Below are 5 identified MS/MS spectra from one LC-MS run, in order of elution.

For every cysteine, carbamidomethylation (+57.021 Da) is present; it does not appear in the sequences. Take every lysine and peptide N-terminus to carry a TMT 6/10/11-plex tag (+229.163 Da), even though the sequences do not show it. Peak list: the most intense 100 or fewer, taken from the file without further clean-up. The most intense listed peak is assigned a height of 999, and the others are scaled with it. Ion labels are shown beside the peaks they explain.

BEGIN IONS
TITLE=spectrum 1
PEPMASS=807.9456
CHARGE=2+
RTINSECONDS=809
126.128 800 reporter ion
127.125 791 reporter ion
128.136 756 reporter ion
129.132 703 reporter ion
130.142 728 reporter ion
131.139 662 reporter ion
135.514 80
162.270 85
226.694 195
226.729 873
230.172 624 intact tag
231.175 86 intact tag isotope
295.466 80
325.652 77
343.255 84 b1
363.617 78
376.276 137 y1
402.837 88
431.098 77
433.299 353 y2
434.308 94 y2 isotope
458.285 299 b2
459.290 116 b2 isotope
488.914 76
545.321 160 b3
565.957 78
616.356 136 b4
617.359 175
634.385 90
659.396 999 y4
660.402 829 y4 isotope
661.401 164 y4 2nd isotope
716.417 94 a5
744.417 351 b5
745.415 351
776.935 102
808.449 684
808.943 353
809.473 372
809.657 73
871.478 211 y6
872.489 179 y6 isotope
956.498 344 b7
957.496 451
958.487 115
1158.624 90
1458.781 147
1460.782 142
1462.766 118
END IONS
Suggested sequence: LDSAQPDPEGK
Probability correct: 99%
Mass error: +6.2 ppm | Bonds covered: 8 of 10 | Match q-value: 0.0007 | Residues the ladder does not order: P6-D7, P8-E9

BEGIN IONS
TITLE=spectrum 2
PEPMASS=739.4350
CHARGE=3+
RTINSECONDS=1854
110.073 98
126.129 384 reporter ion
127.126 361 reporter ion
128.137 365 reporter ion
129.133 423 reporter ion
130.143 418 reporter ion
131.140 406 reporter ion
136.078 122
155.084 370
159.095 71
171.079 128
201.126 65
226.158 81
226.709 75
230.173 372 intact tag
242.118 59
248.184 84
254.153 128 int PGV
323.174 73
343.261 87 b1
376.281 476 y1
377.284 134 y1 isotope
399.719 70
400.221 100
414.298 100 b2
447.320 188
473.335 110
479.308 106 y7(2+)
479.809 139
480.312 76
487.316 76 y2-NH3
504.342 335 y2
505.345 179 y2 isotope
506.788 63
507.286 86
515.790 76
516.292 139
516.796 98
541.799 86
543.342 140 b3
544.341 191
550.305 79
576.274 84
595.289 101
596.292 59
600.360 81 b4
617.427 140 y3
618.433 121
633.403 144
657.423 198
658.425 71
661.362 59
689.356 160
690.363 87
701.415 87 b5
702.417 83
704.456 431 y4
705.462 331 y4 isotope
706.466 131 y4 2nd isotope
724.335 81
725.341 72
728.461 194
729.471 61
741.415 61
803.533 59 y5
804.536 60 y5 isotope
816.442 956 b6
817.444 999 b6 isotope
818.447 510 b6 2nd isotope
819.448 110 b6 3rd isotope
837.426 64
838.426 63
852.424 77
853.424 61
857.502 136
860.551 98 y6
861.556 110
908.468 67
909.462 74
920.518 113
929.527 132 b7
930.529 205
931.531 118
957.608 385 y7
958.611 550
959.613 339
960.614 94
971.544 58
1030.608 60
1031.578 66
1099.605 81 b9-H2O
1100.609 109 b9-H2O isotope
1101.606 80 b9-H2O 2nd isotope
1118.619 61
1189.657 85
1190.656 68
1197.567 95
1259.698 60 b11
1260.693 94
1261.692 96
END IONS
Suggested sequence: LAEGTDITSAAPGVSLQK
Probability correct: 99%
Mass error: +16.5 ppm | Bonds covered: 14 of 17 | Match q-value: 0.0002 | Residues the ladder does not order: T8-A11

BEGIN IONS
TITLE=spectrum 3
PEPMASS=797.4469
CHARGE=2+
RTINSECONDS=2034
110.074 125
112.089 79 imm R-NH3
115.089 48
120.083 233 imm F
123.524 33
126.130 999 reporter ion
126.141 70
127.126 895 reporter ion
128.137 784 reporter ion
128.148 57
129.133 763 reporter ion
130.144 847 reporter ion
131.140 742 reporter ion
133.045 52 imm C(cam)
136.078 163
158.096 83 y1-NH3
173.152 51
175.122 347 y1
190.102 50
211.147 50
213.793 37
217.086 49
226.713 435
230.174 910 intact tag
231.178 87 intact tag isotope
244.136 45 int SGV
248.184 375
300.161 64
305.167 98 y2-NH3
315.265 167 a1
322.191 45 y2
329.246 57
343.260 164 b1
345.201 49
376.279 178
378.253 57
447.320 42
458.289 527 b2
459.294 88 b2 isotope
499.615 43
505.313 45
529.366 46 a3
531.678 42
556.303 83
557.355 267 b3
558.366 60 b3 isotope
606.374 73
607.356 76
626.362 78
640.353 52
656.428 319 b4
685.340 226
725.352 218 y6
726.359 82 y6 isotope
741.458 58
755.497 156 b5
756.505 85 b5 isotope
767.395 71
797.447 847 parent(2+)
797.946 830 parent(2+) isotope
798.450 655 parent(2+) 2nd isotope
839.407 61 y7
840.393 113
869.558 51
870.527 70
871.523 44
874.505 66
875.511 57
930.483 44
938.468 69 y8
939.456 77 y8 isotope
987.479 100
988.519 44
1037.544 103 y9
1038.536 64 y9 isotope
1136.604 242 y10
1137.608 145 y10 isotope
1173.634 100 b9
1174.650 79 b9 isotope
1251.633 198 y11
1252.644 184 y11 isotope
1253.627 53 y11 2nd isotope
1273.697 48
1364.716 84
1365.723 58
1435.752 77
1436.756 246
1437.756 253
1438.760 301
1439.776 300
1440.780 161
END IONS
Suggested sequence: IDVVVNCSGVFR
Probability correct: 99%
Mass error: +15.4 ppm | Bonds covered: 9 of 11 | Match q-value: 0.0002 | Residues the ladder does not order: C7-G9

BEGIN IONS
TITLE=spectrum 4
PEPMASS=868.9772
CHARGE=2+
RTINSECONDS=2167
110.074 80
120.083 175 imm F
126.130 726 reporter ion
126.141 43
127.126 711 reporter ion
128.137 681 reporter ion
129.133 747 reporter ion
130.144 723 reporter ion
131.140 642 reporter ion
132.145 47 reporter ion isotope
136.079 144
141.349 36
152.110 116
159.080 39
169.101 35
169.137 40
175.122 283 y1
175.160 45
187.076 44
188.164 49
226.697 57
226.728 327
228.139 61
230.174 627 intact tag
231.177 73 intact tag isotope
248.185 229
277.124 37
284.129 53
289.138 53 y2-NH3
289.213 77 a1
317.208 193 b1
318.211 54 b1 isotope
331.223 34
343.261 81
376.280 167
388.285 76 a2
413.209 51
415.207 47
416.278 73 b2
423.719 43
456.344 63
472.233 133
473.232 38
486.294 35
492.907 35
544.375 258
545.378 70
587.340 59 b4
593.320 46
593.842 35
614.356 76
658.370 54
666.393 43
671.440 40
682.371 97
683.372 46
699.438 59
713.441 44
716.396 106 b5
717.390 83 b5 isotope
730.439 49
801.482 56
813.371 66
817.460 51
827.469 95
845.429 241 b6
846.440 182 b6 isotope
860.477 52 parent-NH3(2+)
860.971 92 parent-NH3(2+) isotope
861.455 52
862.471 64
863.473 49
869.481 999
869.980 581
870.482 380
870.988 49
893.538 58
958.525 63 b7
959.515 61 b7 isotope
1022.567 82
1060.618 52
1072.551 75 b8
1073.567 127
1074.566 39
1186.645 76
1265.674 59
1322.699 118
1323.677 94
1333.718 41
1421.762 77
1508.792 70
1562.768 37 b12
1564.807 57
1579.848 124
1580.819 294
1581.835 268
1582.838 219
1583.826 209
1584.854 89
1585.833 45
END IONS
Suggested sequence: SVGNEEINLFVMR
Probability correct: 99%
Mass error: +15.5 ppm | Bonds covered: 8 of 12 | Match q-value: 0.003 | Residues the ladder does not order: G3-N4, L9-M12

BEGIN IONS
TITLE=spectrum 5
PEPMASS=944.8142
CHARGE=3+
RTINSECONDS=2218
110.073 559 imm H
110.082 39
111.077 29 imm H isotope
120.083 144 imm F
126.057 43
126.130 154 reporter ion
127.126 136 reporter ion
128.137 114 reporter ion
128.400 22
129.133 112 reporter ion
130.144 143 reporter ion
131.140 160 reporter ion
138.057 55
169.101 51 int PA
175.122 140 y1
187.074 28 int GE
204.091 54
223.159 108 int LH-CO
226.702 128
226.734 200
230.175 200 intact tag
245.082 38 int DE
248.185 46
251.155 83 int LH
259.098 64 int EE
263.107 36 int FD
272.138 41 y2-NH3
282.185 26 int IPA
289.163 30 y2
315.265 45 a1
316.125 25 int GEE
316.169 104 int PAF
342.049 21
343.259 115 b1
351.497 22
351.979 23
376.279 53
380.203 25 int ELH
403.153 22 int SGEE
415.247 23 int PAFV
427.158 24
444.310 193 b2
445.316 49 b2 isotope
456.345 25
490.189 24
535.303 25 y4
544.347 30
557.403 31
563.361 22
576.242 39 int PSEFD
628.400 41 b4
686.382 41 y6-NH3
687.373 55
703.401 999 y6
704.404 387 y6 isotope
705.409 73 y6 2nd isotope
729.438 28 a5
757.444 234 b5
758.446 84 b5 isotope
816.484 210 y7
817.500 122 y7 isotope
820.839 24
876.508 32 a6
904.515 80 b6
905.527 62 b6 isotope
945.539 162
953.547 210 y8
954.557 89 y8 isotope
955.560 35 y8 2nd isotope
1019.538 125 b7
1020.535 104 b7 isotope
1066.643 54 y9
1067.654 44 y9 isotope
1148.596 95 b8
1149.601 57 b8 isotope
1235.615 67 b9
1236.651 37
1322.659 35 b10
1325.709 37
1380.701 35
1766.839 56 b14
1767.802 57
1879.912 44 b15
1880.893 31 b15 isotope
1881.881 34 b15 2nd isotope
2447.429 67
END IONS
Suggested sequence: LTPSEFDESSGEEELHIPAFVNR
Probability correct: 99%
Mass error: +13.8 ppm | Bonds covered: 16 of 22 | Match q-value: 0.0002 | Residues the ladder does not order: P3-S4, G11-E14, P18-A19, F20-V21

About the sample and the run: In terms of species, the sample is from Arabidopsis thaliana. Whole 9-day-old seedlings treated 12 h with 5 µg/mL tunicamycin or untreated; urea lysis, TCA precipitation, trypsin digestion, TMT labelling, high-pH reverse-phase fractionation, nanoLC-MS/MS on Q Exactive Plus. Conditions of this sample: material: whole seedlings. Enzymatic digestion was performed using trypsin. Fragmented using HCD.